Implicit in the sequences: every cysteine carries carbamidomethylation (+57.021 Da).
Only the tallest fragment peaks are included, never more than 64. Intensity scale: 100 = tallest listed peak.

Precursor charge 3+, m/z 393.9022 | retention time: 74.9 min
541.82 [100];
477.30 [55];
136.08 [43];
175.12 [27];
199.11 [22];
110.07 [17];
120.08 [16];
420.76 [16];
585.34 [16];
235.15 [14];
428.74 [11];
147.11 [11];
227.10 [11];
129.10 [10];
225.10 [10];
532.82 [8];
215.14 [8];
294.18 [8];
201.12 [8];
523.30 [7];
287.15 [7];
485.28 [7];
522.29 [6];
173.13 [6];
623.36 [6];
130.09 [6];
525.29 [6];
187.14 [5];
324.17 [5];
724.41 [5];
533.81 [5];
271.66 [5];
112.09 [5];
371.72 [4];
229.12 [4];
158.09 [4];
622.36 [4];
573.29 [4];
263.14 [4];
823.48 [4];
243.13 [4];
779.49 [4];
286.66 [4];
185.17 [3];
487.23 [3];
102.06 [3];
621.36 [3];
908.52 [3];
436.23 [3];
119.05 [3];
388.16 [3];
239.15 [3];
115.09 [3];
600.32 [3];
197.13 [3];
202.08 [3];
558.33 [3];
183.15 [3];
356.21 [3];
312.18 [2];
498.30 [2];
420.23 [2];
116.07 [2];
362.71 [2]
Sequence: PELVRPALER (0.99)
Mods: none; Formula: C52H90N16O15; Calculated mass: 1178.6772 Da; Error: +6.4 ppm; Backbone bonds with an ion: 5 of 9; Neutral mass: 1178.685 Da
Peak annotations:
541.82 [100] (y9(2+));
477.30 [55] (y8(2+));
136.08 [43] (unassigned);
175.12 [27] (y1);
199.11 [22] (a2);
110.07 [17] (unassigned);
120.08 [16] (unassigned);
420.76 [16] (y7(2+));
585.34 [16] (y5);
235.15 [14] (unassigned);
428.74 [11] (unassigned);
147.11 [11] (unassigned);
227.10 [11] (b2);
129.10 [10] (unassigned);
225.10 [10] (unassigned);
532.82 [8] (y9-H2O(2+));
215.14 [8] (internal-EL-CO);
294.18 [8] (unassigned);
201.12 [8] (unassigned);
523.30 [7] (unassigned);
287.15 [7] (unassigned);
485.28 [7] (unassigned);
522.29 [6] (unassigned);
173.13 [6] (unassigned);
623.36 [6] (unassigned);
130.09 [6] (unassigned);
525.29 [6] (unassigned);
187.14 [5] (unassigned);
324.17 [5] (unassigned);
724.41 [5] (y6-NH3);
533.81 [5] (unassigned);
271.66 [5] (unassigned);
112.09 [5] (imm. R-NH3);
371.72 [4] (unassigned);
229.12 [4] (unassigned);
158.09 [4] (y1-NH3);
622.36 [4] (unassigned);
573.29 [4] (unassigned);
263.14 [4] (unassigned);
823.48 [4] (y7-NH3);
243.13 [4] (internal-EL);
779.49 [4] (unassigned);
286.66 [4] (unassigned);
185.17 [3] (unassigned);
487.23 [3] (unassigned);
102.06 [3] (imm. E);
621.36 [3] (unassigned);
908.52 [3] (unassigned);
436.23 [3] (unassigned);
119.05 [3] (unassigned);
388.16 [3] (unassigned);
239.15 [3] (unassigned);
115.09 [3] (unassigned);
600.32 [3] (unassigned);
197.13 [3] (unassigned);
202.08 [3] (unassigned);
558.33 [3] (unassigned);
183.15 [3] (unassigned);
356.21 [3] (unassigned);
312.18 [2] (unassigned);
498.30 [2] (internal-ELVR);
420.23 [2] (unassigned);
116.07 [2] (unassigned);
362.71 [2] (y6-NH3(2+))

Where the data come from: Species of origin: Homo sapiens. Conditions of this sample: material: cell line; clinical group: cervical cancer; strain: ME180C13. Digestion enzyme: trypsin. Fragmentation mode: HCD.